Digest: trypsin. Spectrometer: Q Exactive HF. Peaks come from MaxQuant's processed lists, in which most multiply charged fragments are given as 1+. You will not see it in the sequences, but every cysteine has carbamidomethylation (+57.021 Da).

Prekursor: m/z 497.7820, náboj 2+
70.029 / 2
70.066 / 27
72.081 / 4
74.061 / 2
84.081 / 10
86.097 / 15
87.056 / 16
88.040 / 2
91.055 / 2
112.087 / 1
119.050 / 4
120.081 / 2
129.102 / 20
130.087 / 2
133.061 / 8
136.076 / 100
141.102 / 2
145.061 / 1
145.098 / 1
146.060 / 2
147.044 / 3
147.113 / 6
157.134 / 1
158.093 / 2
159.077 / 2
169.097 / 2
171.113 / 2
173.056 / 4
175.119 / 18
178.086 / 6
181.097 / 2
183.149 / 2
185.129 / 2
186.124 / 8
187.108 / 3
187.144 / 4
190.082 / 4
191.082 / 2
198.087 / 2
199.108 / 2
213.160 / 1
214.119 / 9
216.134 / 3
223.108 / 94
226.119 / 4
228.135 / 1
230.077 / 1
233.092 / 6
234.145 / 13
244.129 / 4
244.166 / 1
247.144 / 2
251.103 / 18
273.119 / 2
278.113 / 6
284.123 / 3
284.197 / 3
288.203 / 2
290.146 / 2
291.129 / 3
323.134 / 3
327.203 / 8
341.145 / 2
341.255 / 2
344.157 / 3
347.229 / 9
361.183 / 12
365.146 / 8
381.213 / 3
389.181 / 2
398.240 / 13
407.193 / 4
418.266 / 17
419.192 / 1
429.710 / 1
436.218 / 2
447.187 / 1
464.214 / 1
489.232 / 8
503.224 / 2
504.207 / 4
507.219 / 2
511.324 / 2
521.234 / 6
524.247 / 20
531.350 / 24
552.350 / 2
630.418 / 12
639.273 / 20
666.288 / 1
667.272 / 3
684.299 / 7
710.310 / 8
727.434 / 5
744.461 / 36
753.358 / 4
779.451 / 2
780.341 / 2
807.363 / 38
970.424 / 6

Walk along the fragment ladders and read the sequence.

With a charge of 2+, the precursor at m/z 497.7820 amounts to 993.549 Da as a neutral molecule.

Beginning at water plus a proton (19.018), read the y ions from the C-terminus:
y1 147.113: +128.095 = K
y2 234.145: +87.032 = S
y3 347.229: +113.084 = L/I
y4 418.266: +71.037 = A
y5 531.350: +113.084 = L/I
y6 630.418: +99.068 = V
y7 744.461: +114.043 = N
Last y ion to whole peptide (MH+): 250.10 = a gap that fits S + Y (order open)

The b ladder begins at 1.007 (a proton) and is read from the N-terminus:
b2 251.103: +250.096 = a gap that fits S + Y (order open)
b3 365.146: +114.043 = N
b4 464.214: +99.068 = V

The steps fix [250.096]NVLALSK, where a mass stands for residues that they leave open. L stands for leucine or isoleucine, which have the same mass.

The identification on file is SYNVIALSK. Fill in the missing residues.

250.096 = SY (calculated 250.095)
The whole peptide comes to 993.549 Da, against 993.549 measured.

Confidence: 0.99
Peak assignments: 147.113: y1, 234.145: y2, 347.229: y3, 418.266: y4, 531.350: y5, 630.418: y6, 744.461: y7, 251.103: b2, 365.146: b3, 464.214: b4, 129.102: y1-H2O, 130.087: y1-NH3, 216.134: y2-H2O, 727.434: y7-NH3, 233.092: b2-H2O, 447.187: b4-NH3, 223.108: a2, 436.218: a4, 157.134: internal IA-CO, 185.129: internal IA, 186.124: internal NV-CO, 213.160: internal VI, 214.119: internal NV, 278.113: internal YN, 284.197: internal VIA, 327.203: internal NVI, 398.240: internal NVIA, 72.081: immonium V, 84.081: immonium K-NH3, 86.097: immonium L/I, 87.056: immonium N, 136.076: immonium Y